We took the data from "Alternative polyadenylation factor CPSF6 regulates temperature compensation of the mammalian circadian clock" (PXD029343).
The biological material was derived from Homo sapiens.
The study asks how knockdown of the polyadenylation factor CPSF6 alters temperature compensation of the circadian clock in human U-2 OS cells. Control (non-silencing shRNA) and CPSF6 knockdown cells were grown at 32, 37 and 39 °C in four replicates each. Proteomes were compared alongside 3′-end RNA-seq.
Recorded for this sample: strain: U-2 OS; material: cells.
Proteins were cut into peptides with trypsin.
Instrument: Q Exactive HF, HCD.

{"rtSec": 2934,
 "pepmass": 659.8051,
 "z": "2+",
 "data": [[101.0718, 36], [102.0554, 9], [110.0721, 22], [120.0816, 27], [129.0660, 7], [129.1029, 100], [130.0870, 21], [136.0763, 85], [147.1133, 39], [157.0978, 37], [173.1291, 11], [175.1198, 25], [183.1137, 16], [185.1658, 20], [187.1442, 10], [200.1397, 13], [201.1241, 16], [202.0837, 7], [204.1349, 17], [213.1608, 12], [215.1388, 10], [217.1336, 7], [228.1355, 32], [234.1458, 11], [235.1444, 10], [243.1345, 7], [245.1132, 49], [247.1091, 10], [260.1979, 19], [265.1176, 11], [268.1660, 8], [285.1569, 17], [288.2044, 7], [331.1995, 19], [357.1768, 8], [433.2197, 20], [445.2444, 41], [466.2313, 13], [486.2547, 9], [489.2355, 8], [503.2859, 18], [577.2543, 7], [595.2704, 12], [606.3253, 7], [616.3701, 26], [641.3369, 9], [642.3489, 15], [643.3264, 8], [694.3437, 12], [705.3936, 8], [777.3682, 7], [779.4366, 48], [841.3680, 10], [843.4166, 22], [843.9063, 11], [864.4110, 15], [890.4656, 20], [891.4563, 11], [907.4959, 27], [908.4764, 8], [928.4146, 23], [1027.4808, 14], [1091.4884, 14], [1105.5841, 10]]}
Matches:
#1 GAVYSM[Oxidation]VEFN[Deamidated]GK - 0.95
Chemical formula: C58H87N13O20S; Explained intensity: 42%; Cleavages seen: 9 of 11; Measured neutral mass: 1317.596 Da
Matched peaks:
y1 +K: 147.1133
y2 +G: 204.1349
y4 +FN[Deamidated]: 466.2313
y5 +E: 595.2704
y6 +V: 694.3437
y7 +M[Oxidation]: 841.3680
y8 +S: 928.4146
y9 +Y: 1091.4884
b2 +GA: 129.0660
b3 +V: 228.1355
y1-18: 129.1029
y1-17: 130.0870
y5-18: 577.2543
y8-64: 864.4110
y9-64: 1027.4808
a2: 101.0718
a3: 200.1397
immonium E: 102.0554
immonium F: 120.0816
immonium Y: 136.0763